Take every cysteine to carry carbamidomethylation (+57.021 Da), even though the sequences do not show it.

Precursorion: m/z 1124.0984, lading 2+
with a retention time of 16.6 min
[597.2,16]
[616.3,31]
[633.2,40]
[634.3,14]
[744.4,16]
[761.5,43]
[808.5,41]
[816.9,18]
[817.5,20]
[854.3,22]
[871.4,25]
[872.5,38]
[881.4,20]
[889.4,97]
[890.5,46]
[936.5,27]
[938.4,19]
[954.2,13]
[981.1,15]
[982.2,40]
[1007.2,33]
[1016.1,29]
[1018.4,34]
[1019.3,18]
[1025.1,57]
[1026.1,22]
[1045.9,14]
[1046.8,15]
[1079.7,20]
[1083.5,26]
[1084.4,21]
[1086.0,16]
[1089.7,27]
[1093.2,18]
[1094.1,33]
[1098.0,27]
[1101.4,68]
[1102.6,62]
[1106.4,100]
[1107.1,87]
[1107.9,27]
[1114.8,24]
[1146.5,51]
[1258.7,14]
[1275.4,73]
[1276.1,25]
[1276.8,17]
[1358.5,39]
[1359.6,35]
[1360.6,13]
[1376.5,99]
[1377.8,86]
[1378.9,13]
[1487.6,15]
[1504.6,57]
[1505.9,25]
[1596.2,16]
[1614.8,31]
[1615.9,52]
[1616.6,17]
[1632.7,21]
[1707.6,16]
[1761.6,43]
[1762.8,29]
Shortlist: {"VVSSIEQKTEGAEKKQQMAR": "99%"}
Calculated mass: 2246.1689 Da; Precursor error: +5.9 ppm; Bonds covered: 12 of 19; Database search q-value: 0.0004; Protein: 14-3-3 protein zeta/delta (YWHAZ, P63104); Position in protein: 61-80; Taxon: Homo sapiens; Observed mass: 2246.182 Da; Residues whose order the peaks leave open: S3-I5, Q16-R20
Ions assigned:
m/z 633.2: y5
m/z 761.5: y6 +K
m/z 889.4: y7 +K
m/z 1018.4: y8 +E
m/z 1089.7: y9 +A
m/z 1146.5: y10 +G
m/z 1275.4: y11 +E
m/z 1376.5: y12 +T
m/z 1504.6: y13 +K
m/z 1632.7: y14 +Q
m/z 816.9: y14²⁺
m/z 1761.6: y15 +E
m/z 881.4: y15²⁺
m/z 1025.1: y18²⁺ +SSI
m/z 871.4: b8
m/z 1101.4: b10 +TE
m/z 1358.5: b13 +GAE
m/z 1614.8: b15 +KK
m/z 1487.6: y13-NH3
m/z 1016.1: y18-H2O²⁺
m/z 597.2: b6-H2O
m/z 854.3: b8-NH3
m/z 954.2: b9-H2O
m/z 1083.5: b10-H2O
m/z 1114.8: precursor-H2O²⁺
m/z 634.3: y5+i
m/z 890.5: y7+i
m/z 1019.3: y8+i
m/z 1359.6: b13+i
m/z 1762.8: y15+i

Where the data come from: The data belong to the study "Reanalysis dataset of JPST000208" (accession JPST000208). The sample analysed here came from Homo sapiens. Sample conditions: material: cultured cells; health: colorectal cancer; mixed cell lines: SW480 (non-metastatic) and SW620 (metastatic). The enzyme used for digestion was trypsin. What were the spectra measured on? LTQ Orbitrap Velos. Fragment tolerance: 0.5 m/z.